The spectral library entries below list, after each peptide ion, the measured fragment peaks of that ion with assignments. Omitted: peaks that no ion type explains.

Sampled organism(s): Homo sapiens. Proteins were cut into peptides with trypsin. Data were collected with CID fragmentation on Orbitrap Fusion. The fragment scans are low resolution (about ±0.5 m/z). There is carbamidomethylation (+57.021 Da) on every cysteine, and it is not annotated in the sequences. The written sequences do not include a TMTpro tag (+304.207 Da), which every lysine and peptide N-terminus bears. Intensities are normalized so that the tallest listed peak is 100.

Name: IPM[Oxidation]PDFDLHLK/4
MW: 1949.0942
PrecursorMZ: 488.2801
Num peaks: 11
331.79 9 b(3)++
407.93 23 y(4)++
430.39 85 y(8)+++
451.38 3 y(1)
538.99 6 y(6)++
564.45 2 y(2)
568.88 17 b(7)++
596.57 12 y(7)++
645.03 100 y(8)++
662.35 17 b(3)
663.39 6 b(3) M+1
Confidence in the match: confident

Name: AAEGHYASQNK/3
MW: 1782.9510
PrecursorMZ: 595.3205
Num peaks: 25
385.87 100 b(5)++
451.32 26 y(1)
467.35 99 b(6)++
498.91 11 y(6)-H2O++
502.66 91 b(7)++
507.68 13 y(6)++
537.42 34 b(8)-H2O++
546.50 40 b(8)++
565.35 49 y(2)
566.42 10 y(2) M+1
576.37 28 b(3) or y(7)++
589.53 74 precursor-H2O+++
601.41 12 b(9)-H2O++
610.48 19 b(9)++
633.42 17 b(4)
667.62 43 b(10)++
676.41 11 y(3)-NH3
693.51 24 y(3)
770.43 25 b(5)
771.36 11 b(5) M+1
780.52 49 y(4)
781.50 16 y(4) M+1
851.52 37 y(5)
852.55 12 y(5) M+1
1014.60 8 y(6)
Confidence in the match: confident

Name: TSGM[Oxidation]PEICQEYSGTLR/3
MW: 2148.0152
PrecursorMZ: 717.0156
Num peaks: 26
446.24 32 y(4)
462.37 30 b(6)++
533.29 32 y(5)
557.45 19 y(9)++
598.75 22 b(8)++
613.99 13 y(10)++
696.43 55 y(6)
697.36 100 b(4)
698.33 26 b(4) M+1
726.79 22 y(12)++
727.46 76 b(10)++
809.04 39 b(11)++
825.46 15 y(7)
843.55 11 b(12)-H2O++
852.56 25 b(12)++
922.55 9 b(14)-H2O++
923.47 16 b(6)
924.48 8 b(6) M+1
931.83 13 b(14)++
953.47 17 y(8)
979.12 28 b(15)-H2O++
1036.54 30 b(7)
1037.59 19 b(7) M+1
1113.57 33 y(9)
1114.51 16 y(9) M+1
1226.63 10 y(10)
Confidence in the match: confident

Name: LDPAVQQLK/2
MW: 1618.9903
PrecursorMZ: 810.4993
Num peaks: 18
418.36 10 b(1)
451.36 20 y(1)
533.33 86 b(2)
534.28 14 b(2) M+1
564.41 10 y(2)
692.52 6 y(3)
701.46 5 b(4)
772.60 5 a(5)
800.39 13 b(5)
801.60 37 precursor-H2O++
820.61 6 y(4)
928.56 7 b(6)
990.67 5 y(6)
1056.64 8 b(7)
1087.70 100 y(7)
1088.70 31 y(7) M+1
1169.68 13 b(8)
1202.77 12 y(8)
Confidence in the match: confident

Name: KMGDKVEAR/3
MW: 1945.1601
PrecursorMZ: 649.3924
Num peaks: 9
246.14 27 y(2)
453.94 42 y(5)++
520.89 18 b(4)++
643.46 13 precursor-H2O+++
851.18 100 b(7)++
886.80 38 b(8)++
906.57 11 y(5)
1040.63 20 b(4)
1041.59 8 b(4) M+1
Confidence in the match: confident